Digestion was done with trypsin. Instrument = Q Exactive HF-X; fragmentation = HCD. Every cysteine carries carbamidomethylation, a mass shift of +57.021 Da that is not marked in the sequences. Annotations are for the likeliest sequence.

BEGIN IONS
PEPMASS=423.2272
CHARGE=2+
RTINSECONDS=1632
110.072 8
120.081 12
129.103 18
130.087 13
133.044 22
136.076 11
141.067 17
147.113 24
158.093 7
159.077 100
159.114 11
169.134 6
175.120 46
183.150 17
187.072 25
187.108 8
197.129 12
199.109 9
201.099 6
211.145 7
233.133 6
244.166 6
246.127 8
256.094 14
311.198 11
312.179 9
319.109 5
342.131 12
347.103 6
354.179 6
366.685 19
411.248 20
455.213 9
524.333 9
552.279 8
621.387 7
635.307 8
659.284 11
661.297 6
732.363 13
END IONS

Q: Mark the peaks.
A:
147.113 → y1 +K
635.307 → y5
732.363 → y6 +P
366.685 → y6++
211.145 → b2 +LP
455.213 → b4 +ED
129.103 → y1-H2O
130.087 → y1-NH3
183.150 → a2

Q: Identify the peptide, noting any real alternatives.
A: LPEDIMK (confidence 0.98)

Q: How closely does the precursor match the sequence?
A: We calculate m/z 423.2255, so the error is +4.0 ppm.

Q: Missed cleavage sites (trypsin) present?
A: No site was missed.

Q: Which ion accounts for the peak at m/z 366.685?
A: m/z 366.685 = y6++; the last 6 residues (PEDIMK), charge 2+.

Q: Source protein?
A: Interferon regulatory factor 1 (IRF1, P10914), residues 233 to 239.